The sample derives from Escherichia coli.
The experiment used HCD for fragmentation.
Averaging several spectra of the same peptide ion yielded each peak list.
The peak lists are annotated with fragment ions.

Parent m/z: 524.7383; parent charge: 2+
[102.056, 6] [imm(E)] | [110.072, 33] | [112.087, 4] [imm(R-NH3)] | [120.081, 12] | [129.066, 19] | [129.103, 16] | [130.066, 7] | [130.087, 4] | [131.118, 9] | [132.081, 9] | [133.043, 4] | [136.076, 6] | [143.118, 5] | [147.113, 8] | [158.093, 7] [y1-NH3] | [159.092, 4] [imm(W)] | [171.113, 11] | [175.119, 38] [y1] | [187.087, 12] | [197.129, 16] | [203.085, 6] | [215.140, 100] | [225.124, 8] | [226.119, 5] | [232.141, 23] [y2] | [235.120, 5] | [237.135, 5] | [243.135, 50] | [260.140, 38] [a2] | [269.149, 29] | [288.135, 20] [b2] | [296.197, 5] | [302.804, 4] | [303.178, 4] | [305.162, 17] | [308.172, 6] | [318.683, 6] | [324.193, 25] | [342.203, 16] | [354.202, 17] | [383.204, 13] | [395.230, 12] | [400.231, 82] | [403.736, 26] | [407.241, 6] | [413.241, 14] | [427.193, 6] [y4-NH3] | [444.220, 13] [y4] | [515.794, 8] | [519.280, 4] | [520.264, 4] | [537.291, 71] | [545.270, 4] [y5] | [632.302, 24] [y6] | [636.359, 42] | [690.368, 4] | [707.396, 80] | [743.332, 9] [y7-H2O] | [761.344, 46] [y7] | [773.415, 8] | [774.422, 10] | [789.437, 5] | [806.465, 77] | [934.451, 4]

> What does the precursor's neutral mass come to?
In daltons, 1047.462, from (m/z − 1.00728) × 2.

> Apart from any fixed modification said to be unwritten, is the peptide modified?
No, none.

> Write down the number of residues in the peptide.
Number of residues: 9.

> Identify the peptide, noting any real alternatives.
{"TWESTPDGR": 0.99}

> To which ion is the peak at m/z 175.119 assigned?
m/z 175.119 is y1: the last residue (R), charge 1+.